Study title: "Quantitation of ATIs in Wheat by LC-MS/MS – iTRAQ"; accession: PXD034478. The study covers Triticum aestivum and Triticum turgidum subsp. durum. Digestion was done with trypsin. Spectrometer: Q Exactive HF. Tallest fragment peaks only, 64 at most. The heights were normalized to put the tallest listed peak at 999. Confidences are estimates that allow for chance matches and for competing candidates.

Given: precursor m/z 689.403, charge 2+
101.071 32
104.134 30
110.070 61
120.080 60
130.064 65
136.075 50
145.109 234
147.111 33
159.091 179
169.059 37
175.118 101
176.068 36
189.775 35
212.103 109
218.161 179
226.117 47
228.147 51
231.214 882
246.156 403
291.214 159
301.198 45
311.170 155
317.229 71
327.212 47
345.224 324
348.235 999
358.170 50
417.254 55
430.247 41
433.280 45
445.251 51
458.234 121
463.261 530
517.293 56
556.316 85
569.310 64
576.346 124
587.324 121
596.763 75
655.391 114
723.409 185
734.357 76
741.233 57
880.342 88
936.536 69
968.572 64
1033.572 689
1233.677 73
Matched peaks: 291.21 = y1 +K(itraq4); 348.24 = y2 +G; 463.26 = y3 +N(deam); 576.35 = y4 +I; 723.41 = y5 +F; 936.54 = y7 +NV; 1033.57 = y8 +P; 517.29 = y8++; 246.16 = b1 +(itraq4)-T; 345.22 = b2 +V; 556.32 = b4 +PN; 655.39 = b5 +V; 445.25 = y3-H2O; 327.21 = b2-H2O; 218.16 = a1; 317.23 = a2; 212.10 = PN internal; 311.17 = VPN internal; 120.08 = immonium F; 145.11 = intact tag
Proposed peptides:
1. (itraq4)-TVPNVFIN(deam)GK(itraq4) 99%
Modified residues: an iTRAQ 4-plex tag on the N-terminus, deamidation on N8 and an iTRAQ 4-plex tag on K10
Elemental formula: C58[13C]6H104N14[15N]2O17
Calculated monoisotopic mass: 1376.7907 Da
Cleavages seen: 9 of 9
Neutral mass: 1376.791 Da
Residues whose order the peaks leave open: none